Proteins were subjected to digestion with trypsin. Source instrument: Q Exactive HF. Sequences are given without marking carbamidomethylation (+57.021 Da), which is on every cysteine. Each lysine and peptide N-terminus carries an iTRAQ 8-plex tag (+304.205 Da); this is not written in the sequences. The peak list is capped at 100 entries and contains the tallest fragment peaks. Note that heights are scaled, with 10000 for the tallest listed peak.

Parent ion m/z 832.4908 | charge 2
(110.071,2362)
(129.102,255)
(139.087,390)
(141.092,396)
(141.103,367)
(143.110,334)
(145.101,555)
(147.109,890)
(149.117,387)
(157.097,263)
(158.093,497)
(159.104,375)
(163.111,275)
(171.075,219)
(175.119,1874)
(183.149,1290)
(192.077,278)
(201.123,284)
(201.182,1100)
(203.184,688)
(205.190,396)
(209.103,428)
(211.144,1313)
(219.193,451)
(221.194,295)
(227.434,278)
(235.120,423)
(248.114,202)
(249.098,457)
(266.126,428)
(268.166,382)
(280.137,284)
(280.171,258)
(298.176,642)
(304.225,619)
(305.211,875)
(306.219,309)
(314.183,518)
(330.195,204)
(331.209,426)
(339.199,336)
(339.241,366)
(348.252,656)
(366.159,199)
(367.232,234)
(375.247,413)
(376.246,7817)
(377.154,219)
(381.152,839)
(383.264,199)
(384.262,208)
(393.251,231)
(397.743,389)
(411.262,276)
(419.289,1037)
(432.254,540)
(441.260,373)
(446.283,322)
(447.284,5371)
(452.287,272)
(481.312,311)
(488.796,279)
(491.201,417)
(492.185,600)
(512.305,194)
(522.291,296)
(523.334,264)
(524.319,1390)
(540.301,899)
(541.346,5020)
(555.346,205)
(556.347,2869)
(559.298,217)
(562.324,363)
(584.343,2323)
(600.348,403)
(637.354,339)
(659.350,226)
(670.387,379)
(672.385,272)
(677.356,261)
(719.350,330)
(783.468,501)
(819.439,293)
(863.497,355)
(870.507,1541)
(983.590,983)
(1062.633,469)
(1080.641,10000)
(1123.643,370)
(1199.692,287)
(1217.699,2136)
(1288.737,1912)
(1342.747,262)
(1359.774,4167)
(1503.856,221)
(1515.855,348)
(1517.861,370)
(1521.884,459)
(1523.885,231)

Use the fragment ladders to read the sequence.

Converting the precursor at m/z 832.4908 (2+) to neutral mass gives 1662.967 Da.

y ladder (C-terminus first), start = water + proton (19.018):
y1 175.119: +156.101 = R
y(n) 331.209: +156.090 = tentatively R, or G + V, order unknown
y(n) 541.346: +210.137 = tentatively L/I + P, order unknown
y(n) 670.387: +129.041 = E
y(n) 783.468: +113.081 = L/I
y(n) 870.507: +87.039 = S
y(n) 983.590: +113.083 = L/I
y(n) 1080.641: +97.051 = P
y(n) 1217.699: +137.058 = H
y(n) 1288.737: +71.038 = A
Taking the last y ion from MH+ leaves 375.24 = A with the terminal +304.21

Starting from a proton (1.007), the b series reads from the N-terminus:
b1 376.246: +375.239 = A with the terminal +304.21
b2 447.284: +71.038 = A
b3 584.343: +137.059 = H
b(n) 1123.643: +539.300 = a gap, not read here

These steps get as far as AAHPLSLE{210.137}{156.090}R, leaving the gaps open. Each L may be isoleucine.

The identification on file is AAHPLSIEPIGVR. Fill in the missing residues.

210.137 = PI (calculated 210.137)
156.090 = GV (calculated 156.090)
Peptide mass: 1662.972 Da (calculated).

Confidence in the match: 0.99
Peak labels: imm. H = 110.071, internal GV-CO = 129.102, internal GV = 157.097, y1-NH3 = 158.093, y1 = 175.119, internal PL-CO = 183.149, internal LS = 201.123, internal AH = 209.103, internal PL = 211.144, internal HP = 235.120, internal PIG = 268.166, internal PLS = 298.176, cleaved tag = 305.211, y3-NH3 = 314.183, y3 = 331.209, a1 = 348.252, internal PIGV = 367.232, b1 = 376.246, internal PLSI = 411.262, a2 = 419.289, b6-H2O^2 = 432.254, b6^2 = 441.260, b2 = 447.284, b7-H2O^2 = 488.796, y5-NH3 = 524.319, internal PLSIE = 540.301, y5 = 541.346, a3 = 556.347, b8^2 = 562.324, b3 = 584.343, y11-H2O^2 = 600.348, internal PLSIEP = 637.354, y6 = 670.387, y7 = 783.468, b6-H2O = 863.497, y8 = 870.507, y9 = 983.590, y10-H2O = 1062.633, y10 = 1080.641, b8 = 1123.643, y11-H2O = 1199.692, y11 = 1217.699, y12 = 1288.737